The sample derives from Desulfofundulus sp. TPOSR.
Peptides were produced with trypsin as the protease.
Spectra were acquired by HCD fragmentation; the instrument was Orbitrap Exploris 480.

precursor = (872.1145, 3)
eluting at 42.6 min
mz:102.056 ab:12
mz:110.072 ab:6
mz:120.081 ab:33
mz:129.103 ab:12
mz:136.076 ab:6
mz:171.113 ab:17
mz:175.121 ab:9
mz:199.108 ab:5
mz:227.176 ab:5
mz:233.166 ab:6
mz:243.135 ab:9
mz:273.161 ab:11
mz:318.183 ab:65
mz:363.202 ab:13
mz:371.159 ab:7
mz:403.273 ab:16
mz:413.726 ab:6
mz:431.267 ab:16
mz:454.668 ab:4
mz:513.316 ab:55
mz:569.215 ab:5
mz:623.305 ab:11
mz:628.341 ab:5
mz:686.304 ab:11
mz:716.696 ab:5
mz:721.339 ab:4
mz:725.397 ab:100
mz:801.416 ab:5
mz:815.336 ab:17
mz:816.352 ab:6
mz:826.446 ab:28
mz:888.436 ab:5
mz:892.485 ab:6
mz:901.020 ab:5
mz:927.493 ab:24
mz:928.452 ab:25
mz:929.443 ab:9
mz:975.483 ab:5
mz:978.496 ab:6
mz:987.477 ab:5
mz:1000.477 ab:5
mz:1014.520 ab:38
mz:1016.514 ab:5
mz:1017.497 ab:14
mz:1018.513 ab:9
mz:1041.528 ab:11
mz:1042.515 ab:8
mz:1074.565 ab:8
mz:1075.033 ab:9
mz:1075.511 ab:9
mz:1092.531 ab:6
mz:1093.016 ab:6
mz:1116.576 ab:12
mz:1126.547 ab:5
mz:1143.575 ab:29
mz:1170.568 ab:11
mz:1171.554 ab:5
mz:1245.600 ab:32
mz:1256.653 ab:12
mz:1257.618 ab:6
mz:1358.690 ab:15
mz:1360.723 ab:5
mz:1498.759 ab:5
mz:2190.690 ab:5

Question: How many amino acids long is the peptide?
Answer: 25 residues in total.

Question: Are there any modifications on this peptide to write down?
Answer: None to report.

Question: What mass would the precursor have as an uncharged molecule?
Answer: First m/z − 1.00728, then × 3: 2613.322 Da.

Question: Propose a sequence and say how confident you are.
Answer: VAFLPTGDSEVELLESTTPDGPIAR (0.99)

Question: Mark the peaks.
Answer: 175.121 y1 | 513.316 y5 | 628.341 y6 | 725.397 y7 | 363.202 y7(2+) | 826.446 y8 | 413.726 y8(2+) | 927.493 y9 | 1014.520 y10 | 1143.575 y11 | 1256.653 y12 | 1092.531 y21(2+) | 171.113 b2 | 318.183 b3 | 431.267 b4 | 801.416 b8 | 1017.497 b10 | 1245.600 b12 | 1358.690 b13 | 1126.547 y11-17 | 403.273 a4 | 199.108 int. PT | 227.176 int. LL | 243.135 int. EL | 371.159 int. PTGD | 102.056 immonium E | 120.081 immonium F

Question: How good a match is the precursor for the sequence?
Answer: m/z (calc) = 872.1131; error = +1.6 ppm.

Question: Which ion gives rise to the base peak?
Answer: The peak at m/z 725.397 is assigned to y7, which represents the last 7 residues (PDGPIAR), charge 1+.

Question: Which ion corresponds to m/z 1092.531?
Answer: m/z 1092.531 is labelled y21(2+), which refers to the last 21 residues (PTGDSEVELLESTTPDGPIAR), charge 2+.